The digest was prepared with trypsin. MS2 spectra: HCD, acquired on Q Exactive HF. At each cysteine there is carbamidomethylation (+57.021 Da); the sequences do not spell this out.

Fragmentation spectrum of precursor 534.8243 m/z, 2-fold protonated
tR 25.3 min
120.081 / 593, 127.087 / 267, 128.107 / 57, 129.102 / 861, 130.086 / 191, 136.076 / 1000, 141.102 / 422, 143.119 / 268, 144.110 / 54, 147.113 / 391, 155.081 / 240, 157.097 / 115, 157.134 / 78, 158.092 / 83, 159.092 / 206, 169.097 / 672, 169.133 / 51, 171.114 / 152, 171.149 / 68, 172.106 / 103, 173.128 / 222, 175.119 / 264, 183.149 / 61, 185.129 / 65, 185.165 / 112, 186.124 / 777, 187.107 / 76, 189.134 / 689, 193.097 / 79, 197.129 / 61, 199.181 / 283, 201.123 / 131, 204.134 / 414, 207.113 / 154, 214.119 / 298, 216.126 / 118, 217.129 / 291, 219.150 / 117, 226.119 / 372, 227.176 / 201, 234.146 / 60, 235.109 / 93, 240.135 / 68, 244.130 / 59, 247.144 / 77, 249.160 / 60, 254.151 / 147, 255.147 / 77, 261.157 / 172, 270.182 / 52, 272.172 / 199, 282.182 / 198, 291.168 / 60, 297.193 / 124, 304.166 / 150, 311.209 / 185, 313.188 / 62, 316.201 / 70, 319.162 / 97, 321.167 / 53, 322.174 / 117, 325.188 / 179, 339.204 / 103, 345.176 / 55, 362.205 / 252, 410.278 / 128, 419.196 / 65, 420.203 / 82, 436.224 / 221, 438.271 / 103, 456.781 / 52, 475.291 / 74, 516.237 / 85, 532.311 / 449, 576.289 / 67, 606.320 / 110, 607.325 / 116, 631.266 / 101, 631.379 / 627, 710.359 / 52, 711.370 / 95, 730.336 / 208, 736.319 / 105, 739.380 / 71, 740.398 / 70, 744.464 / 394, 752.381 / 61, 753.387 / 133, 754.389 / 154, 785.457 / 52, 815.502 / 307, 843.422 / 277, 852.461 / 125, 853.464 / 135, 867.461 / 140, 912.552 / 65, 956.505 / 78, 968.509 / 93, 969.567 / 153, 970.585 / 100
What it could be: {"VGPAIVGITNK": "confident"}
Elemental formula: C48H85N13O14
Precursor error: +0.1 ppm
Explained intensity: 30%
Backbone bonds with an ion: 10 of 10
Measured neutral mass: 1067.634 Da
Annotated peaks: 147.11 = y(1); 261.16 = y(2); 362.21 = y(3); 475.29 = y(4); 532.31 = y(5); 631.38 = y(6); 744.46 = y(7); 815.50 = y(8); 912.55 = y(9); 456.78 = y(9)++; 969.57 = y(10); 157.10 = b(2); 254.15 = b(3); 325.19 = b(4); 438.27 = b(5); 130.09 = y(1)-NH3; 244.13 = y(2)-NH3; 345.18 = y(3)-NH3; 129.10 = a(2); 297.19 = a(4); 410.28 = a(5); 226.12 = int GPA; 270.18 = int IVG; 282.18 = int PAI; 339.20 = int GPAI